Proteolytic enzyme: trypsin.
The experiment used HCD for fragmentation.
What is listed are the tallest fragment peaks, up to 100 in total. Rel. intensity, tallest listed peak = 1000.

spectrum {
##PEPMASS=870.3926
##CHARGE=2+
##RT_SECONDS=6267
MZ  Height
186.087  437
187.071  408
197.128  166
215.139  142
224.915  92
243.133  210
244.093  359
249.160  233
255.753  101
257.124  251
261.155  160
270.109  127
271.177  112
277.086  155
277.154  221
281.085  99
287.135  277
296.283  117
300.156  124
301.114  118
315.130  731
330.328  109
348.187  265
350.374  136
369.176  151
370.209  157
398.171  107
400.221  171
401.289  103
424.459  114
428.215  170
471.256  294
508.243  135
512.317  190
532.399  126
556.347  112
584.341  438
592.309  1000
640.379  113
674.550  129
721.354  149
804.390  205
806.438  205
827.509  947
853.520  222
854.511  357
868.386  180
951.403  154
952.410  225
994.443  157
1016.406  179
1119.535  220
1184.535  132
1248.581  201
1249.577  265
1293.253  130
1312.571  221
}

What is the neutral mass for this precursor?
The calculation (m/z − 1.00728) × 2 returns 1738.771 Da.

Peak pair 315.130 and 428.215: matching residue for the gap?
The match is leucine or isoleucine (L/I): gap 113.085, residue mass 113.084.

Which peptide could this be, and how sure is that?
AGGEIEDSIM(ox)EPFSNK
Reliability: confident, 99%

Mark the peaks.
186.087 b3, 244.093 internal GGE, 261.155 y2, 287.135 a4, 300.156 internal GEI, 315.130 b4, 348.187 y3, 400.221 a5, 428.215 b5, 592.309 y5, 721.354 y6, 804.390 y7-64, 868.386 y7, 1119.535 y10-64, 1248.581 y11-64, 1249.577 y11-64 iso1, 1312.571 y11

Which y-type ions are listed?
y2, y3, y5, y6, y7 and y11.

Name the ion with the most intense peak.
mz=592.309; ion=y5; description=the last 5 residues (PFSNK), charge 1+

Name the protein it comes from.
Transferase (CT1566, Q8KC60), residues 258 to 273.

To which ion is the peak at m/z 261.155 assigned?
The identity of the m/z 261.155 peak is y2: the last 2 residues (NK), charge 1+.